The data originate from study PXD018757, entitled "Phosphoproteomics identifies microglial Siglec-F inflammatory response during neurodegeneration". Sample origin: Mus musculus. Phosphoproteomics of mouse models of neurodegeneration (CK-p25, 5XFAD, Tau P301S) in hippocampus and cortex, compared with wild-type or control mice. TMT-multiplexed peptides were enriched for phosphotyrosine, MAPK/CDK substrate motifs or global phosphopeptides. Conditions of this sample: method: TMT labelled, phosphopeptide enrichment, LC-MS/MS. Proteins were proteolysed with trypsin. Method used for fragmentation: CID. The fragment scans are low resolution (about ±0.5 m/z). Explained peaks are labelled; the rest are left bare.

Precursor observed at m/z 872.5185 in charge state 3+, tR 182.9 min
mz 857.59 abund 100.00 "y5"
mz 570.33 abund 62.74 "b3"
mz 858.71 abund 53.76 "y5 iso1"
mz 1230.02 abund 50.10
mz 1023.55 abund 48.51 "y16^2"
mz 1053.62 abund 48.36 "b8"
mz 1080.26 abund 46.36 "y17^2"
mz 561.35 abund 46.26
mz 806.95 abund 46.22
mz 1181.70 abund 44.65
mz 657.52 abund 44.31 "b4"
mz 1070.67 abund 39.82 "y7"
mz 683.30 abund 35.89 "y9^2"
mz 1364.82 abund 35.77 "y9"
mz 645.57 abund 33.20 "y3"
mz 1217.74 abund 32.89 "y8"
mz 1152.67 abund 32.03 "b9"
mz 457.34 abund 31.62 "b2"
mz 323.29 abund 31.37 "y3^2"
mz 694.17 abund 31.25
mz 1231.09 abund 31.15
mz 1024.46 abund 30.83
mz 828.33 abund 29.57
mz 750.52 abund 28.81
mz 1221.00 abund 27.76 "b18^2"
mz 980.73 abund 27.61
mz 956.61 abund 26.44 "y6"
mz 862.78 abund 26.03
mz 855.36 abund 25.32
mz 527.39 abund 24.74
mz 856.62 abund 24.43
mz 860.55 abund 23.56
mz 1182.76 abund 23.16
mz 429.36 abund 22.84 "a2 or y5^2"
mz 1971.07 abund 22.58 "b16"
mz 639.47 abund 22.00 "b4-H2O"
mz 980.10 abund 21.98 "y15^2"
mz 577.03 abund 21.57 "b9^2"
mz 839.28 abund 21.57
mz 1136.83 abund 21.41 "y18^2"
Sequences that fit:
1) [TMT6plex]-NLISPELGVVFFNVPDK[TMT6plex]LR: firm, 99%
Calculated monoisotopic mass: 2614.5252 Da | Precursor mass error: +3.2 ppm | Intensity explained: 62% | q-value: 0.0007 | Protein: Microtubule-associated protein 1A (Map1a, Q9QYR6) | Order taken from the database: P5-G8, P15-D16, K17-L18